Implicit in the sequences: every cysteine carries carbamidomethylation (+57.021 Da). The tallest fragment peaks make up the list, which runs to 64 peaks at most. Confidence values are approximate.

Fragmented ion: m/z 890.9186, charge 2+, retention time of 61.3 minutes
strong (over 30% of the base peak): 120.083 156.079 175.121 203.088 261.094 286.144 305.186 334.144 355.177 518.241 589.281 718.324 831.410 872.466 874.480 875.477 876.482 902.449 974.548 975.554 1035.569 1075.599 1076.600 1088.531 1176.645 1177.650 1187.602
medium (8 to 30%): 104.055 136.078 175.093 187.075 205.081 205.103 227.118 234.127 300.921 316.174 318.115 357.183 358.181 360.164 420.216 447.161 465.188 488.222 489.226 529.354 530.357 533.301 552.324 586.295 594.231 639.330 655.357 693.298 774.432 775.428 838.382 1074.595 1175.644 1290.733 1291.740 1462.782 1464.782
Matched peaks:
156.079 → y1
227.118 → y2
355.177 → y4
518.241 → y5
589.281 → y6
718.324 → y7
831.410 → y8
902.449 → y9
1088.531 → y10
1187.602 → y11
334.144 → b3
465.188 → b4
594.231 → b5
693.298 → b6
318.115 → internal GEM
360.164 → internal MEV
447.161 → internal GEME
104.055 → immonium M
120.083 → immonium F
136.078 → immonium Y
Peptide matches: {"FGEMEVWALEAYGAAH": 0.99}
Chemical formula: C82H113N19O24S
Precursor error: +16.8 ppm
Matched intensity: 36%
Backbone bonds with an ion: 12 of 15
Protein match: DNA-directed RNA polymerase subunit beta (rpoB, A0A1D2JV75)
Protein positions: 1073-1088
Organism: Brochothrix thermosphacta
Precursor neutral mass: 1779.823 Da
Cleavage: one end was not made by the enzyme
Order taken from the database: F1-E3, G13-A14

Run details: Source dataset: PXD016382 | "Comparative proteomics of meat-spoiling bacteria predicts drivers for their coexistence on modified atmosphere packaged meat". Recorded for this sample: material: bacterial cells; medium: meat simulation medium; time: exponential growth phase. Digestion was done with trypsin. The fragmentation method was HCD, and the measurements were made on Q Exactive HF-X.